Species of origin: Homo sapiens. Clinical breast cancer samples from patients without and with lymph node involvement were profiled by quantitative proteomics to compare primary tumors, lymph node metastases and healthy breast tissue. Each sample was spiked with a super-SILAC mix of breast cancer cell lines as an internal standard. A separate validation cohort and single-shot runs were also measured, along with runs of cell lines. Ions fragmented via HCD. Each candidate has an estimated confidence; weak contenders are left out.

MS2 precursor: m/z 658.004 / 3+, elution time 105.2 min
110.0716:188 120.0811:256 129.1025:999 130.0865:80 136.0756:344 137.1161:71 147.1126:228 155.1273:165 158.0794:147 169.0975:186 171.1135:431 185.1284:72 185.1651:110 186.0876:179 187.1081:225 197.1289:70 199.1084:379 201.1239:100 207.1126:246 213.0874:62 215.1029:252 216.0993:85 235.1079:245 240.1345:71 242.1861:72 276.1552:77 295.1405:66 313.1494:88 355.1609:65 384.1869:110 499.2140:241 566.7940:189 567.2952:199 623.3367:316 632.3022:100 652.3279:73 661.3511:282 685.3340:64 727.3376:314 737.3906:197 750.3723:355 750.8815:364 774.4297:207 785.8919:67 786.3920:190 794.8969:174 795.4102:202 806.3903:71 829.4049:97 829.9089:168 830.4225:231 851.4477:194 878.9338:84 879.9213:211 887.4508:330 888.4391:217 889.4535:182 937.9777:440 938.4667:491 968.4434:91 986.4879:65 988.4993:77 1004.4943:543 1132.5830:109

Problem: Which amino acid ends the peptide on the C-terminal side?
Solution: Lysine (K).

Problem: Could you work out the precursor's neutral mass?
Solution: 1970.990 Da, found by subtracting 1.00728 from the m/z and multiplying the difference by 3.

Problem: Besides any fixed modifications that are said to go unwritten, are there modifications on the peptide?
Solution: Modifications to report: none.

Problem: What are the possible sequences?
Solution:
1) PTNADIDLKDDLGNTLEK (0.99)

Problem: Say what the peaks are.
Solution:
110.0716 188 ?
120.0811 256 ?
129.1025 999 y1-H2O
130.0865 80 y1-NH3
136.0756 344 ?
137.1161 71 ?
147.1126 228 y1
155.1273 165 ?
158.0794 147 ?
169.0975 186 ?
171.1135 431 a2
185.1284 72 ?
185.1651 110 ?
186.0876 179 int(NA)
187.1081 225 ?
197.1289 70 ?
199.1084 379 b2
201.1239 100 ?
207.1126 246 ?
213.0874 62 ?
215.1029 252 ?
216.0993 85 int(TN)
235.1079 245 ?
240.1345 71 ?
242.1861 72 int(LK)
276.1552 77 y2
295.1405 66 b3-H2O
313.1494 88 b3
355.1609 65 ?
384.1869 110 b4
499.2140 241 b5
566.7940 189 y10++
567.2952 199 y10++ isotope
623.3367 316 y11++
632.3022 100 ?
652.3279 73 prec-NH3+++
661.3511 282 y6
685.3340 64 ?
727.3376 314 ?
737.3906 197 y13++
750.3723 355 ?
750.8815 364 ?
774.4297 207 y7
785.8919 67 y14-H2O++
786.3920 190 y14-NH3++
794.8969 174 y14++
795.4102 202 ?
806.3903 71 ?
829.4049 97 ?
829.9089 168 ?
830.4225 231 y15++
851.4477 194 ?
878.9338 84 y16-NH3++
879.9213 211 ?
887.4508 330 y16++
888.4391 217 ?
889.4535 182 y8
937.9777 440 y17++
938.4667 491 ?
968.4434 91 ?
986.4879 65 y9-H2O
988.4993 77 ?
1004.4943 543 y9
1132.5830 109 y10

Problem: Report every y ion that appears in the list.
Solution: y1, y2, y6, y7, y8, y9, y10, y11, y13, y14, y15, y16 and y17.